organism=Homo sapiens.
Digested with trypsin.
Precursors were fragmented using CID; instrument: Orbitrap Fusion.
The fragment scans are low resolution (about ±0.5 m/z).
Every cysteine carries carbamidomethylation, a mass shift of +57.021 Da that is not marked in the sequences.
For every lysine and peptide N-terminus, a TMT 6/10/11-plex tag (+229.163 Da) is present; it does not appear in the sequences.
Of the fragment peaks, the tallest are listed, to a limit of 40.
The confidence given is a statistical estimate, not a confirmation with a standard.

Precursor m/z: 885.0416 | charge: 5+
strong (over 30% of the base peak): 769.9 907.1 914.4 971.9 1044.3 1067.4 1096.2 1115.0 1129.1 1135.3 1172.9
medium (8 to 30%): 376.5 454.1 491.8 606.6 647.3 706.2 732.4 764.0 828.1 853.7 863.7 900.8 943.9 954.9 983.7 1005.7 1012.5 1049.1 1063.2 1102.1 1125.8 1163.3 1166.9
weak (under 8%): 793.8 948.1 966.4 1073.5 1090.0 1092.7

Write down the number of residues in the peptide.
It contains 32 residues.

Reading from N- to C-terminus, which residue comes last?
Lysine, K.

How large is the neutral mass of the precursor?
The value is 4420.172 Da, the product of (m/z − 1.00728) and 5.

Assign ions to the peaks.
706.2 [b_8++], 828.1 [b_10++], 863.7 [b_11++], 900.8 [b_19+++], 914.4 [b_12++], 943.9 [b_20+++], 966.4 [y_23+++], 971.9 [b_13++], 1005.7 [b_22+++], 1044.3 [b_23+++], 1102.1 [b_25+++], 1115.0 [b_17++], 1135.3 [b_26+++], 1172.9 [b_27+++ or y_26+++]

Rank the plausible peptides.
#1 FGTEELFKDEATDGGGDNKEGEDSSVIHYDDK [near certain, 99%]